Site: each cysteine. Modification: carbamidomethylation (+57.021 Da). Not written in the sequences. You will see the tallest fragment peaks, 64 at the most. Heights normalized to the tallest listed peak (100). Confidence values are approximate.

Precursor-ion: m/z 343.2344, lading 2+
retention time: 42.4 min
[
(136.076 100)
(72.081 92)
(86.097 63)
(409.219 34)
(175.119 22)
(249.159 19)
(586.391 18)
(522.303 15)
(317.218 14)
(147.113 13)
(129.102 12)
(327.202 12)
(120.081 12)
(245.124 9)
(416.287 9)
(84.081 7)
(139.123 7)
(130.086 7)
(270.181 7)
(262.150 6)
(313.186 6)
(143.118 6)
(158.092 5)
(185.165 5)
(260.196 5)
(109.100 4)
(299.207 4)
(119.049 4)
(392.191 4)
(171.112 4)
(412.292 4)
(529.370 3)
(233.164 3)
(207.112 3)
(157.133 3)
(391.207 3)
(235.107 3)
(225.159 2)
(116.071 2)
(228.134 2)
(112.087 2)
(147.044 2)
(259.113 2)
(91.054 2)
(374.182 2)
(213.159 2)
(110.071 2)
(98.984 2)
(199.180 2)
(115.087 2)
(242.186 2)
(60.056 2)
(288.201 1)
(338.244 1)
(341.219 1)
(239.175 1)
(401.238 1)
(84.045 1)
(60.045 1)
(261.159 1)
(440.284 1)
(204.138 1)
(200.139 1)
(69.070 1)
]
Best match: VGLVGIK
Est. probability: 99%
PTMs: none; Precursor mass error: +1.2 ppm; Bonds covered: 6 of 6; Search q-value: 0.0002; Taxon: Schistosoma mansoni; Neutral mass: 684.454 Da
Peak identities: 147.113 -> y1 | 260.196 -> y2 | 317.218 -> y3 | 416.287 -> y4 | 529.370 -> y5 | 586.391 -> y6 | 270.181 -> b3 | 130.086 -> y1-NH3 | 299.207 -> y3-H2O | 129.102 -> a2 | 242.186 -> a3 | 143.118 -> int GL-CO | 171.112 -> int GL | 185.165 -> int LV-CO | 213.159 -> int LV | 327.202 -> int GLVG | 72.081 -> imm(V) | 84.081 -> imm(K-NH3) | 86.097 -> imm(L/I)

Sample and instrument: Species of origin: Schistosoma mansoni. Digested with trypsin.